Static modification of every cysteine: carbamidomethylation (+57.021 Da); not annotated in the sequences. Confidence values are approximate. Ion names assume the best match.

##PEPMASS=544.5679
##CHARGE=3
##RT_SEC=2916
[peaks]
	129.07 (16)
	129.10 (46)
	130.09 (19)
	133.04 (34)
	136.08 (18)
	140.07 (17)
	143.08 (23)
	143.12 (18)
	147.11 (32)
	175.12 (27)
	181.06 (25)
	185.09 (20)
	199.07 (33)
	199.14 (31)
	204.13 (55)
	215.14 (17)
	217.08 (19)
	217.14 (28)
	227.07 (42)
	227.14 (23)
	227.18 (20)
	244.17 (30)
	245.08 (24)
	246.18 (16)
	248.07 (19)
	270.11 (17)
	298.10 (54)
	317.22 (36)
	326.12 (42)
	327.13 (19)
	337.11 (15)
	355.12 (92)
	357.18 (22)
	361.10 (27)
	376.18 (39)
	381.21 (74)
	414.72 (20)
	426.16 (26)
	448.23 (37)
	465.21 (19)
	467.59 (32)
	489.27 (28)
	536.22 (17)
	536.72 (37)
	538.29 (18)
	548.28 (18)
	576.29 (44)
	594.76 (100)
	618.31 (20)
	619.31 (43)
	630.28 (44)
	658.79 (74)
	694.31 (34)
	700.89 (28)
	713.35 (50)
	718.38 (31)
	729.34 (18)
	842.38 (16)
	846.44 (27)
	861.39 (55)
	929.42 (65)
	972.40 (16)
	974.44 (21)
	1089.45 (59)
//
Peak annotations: y1 +R at 175.12, y3 +SW at 448.23, y4 +Q at 576.29, y5 +H at 713.35, y5++ at 357.18, y6 +E at 842.38, y7 +S at 929.42, y7++ at 465.21, y8 +C at 1089.45, y9++ +V at 594.76, y10++ +A at 630.28, y11++ +G at 658.79, y12++ +A at 694.31, b2 +ED at 245.08, y8-H2O++ at 536.22, y8-NH3++ at 536.72, b2-H2O at 227.07, b3-H2O at 298.10, b4-H2O at 355.12, b5-H2O at 426.16, a2 at 217.08, AG internal at 129.07, CS internal at 248.07, immonium C(cam) at 133.04
Proposed peptides:
* EDAGAVCSEHQSWR (0.99)
Modified residues: only the fixed ones | Matched intensity: 47% | Cleavages seen: 11 of 13 | Protein: T-cell differentiation antigen CD6 (CD6, P30203) | Species: Homo sapiens | Observed mass: 1630.682 Da | Order taken from the database: E1-D2, S12-W13

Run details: The sample was obtained from Homo sapiens. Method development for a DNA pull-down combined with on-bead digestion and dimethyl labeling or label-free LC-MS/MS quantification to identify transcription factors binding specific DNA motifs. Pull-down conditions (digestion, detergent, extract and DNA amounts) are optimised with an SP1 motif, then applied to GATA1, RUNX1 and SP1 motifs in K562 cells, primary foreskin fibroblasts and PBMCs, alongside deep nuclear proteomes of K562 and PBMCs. The sample: material: peripheral blood mononuclear cell nuclear extract; treatment: none (nuclear proteome); extract: nuclear extract, FASP digest; method: label-free, SAX fractionation; fraction: SAX pH 8. Digestion of the proteins employed trypsin. For these spectra the fragmentation method was HCD.